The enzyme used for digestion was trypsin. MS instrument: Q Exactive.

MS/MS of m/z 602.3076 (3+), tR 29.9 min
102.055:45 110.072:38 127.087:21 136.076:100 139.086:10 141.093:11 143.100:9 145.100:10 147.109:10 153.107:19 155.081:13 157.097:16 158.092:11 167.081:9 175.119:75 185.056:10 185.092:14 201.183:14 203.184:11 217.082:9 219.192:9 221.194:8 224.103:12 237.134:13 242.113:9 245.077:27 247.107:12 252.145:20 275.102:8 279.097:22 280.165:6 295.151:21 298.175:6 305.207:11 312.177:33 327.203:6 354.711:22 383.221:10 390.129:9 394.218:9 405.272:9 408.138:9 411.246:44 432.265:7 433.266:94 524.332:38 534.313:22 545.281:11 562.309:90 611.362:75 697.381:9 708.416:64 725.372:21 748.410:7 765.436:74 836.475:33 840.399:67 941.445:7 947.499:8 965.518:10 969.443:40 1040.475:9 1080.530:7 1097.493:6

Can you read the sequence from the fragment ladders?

The precursor's neutral mass is 1803.901 Da, given m/z 602.3076 and charge 3+.

y ions: C-terminus first, starting mass water plus a proton (19.018):
y1 175.119: +156.101 = R
y2 312.177: +137.058 = H
y3 411.246: +99.069 = V
y4 524.332: +113.086 = L/I
y5 611.362: +87.030 = S
y6 708.416: +97.054 = P
y7 765.436: +57.020 = G
y8 836.475: +71.039 = A
y9 965.518: +129.043 = E
y10 1080.530: +115.012 = D
Beyond the last y ion, up to the whole peptide (MH+): 724.38 = residues not identified by this step

From the N-terminus, the b series, with one proton (1.007) as its origin:
b1 433.266: +432.259 = Q with the terminal +304.21
b2 562.309: +129.043 = E
b3 725.372: +163.063 = Y
b4 840.399: +115.027 = D
b5 969.443: +129.044 = E
b6 1040.475: +71.032 = A
b7 1097.493: +57.018 = G

Answer: the peptide is [+304.2054]-QEYDEAGPSIVHR, with calculated mass 1803.906 Da. The ladders do not distinguish L from I.

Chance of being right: 99%
Ions assigned: 175.119 y1; 312.177 y2; 411.246 y3; 524.332 y4; 611.362 y5; 708.416 y6; 354.711 y6(2+); 765.436 y7; 383.221 y7(2+); 836.475 y8; 965.518 y9; 1080.530 y10; 433.266 b1; 562.309 b2; 725.372 b3; 840.399 b4; 969.443 b5; 1040.475 b6; 1097.493 b7; 158.092 y1-NH3; 295.151 y2-NH3; 394.218 y3-NH3; 748.410 y7-NH3; 947.499 y9-H2O; 545.281 b2-NH3; 405.272 a1; 534.313 a2; 697.381 a3; 941.445 a5; 127.087 int GP-CO; 155.081 int GP; 157.097 int PS-CO; 167.081 int PS-H2O; 185.092 int PS; 217.082 int DE-CO; 224.103 int GPS-H2O; 237.134 int VH; 242.113 int GPS; 245.077 int DE; 279.097 int YD; 280.165 int PSI-H2O; 298.175 int PSI; 390.129 int EYD-H2O; 408.138 int EYD; 102.055 imm. E; 110.072 imm. H; 136.076 imm. Y